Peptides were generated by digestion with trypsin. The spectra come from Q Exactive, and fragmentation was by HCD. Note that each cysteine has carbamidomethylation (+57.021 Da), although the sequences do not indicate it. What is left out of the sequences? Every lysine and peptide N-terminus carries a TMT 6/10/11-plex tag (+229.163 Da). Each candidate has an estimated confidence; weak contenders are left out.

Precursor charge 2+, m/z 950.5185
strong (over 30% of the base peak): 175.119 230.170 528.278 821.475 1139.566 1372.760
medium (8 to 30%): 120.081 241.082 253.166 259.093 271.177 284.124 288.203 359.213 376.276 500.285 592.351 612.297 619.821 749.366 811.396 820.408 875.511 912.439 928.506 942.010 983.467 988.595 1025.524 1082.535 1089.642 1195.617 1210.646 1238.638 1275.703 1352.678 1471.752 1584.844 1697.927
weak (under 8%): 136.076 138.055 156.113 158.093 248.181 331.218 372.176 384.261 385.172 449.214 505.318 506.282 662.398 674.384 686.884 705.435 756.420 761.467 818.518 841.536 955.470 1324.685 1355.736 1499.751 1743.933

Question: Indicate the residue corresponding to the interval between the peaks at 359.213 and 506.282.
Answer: The distance between the peaks is 147.069, which fits the residue mass of phenylalanine (F), 147.068.

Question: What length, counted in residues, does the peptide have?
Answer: 12 amino acid residues.

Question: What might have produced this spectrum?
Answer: EFQDAYVLLSEK [high]

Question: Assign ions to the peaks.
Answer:
120.081	imm. F
136.076	imm. Y
230.170	tag ion
331.218	a1
359.213	b1
376.276	y1
505.318	y2
506.282	b2
592.351	y3
705.435	y4
749.366	b4
818.518	y5
820.408	b5
942.010	prec-NH3(2+)
955.470	a6
983.467	b6
1082.535	b7
1195.617	b8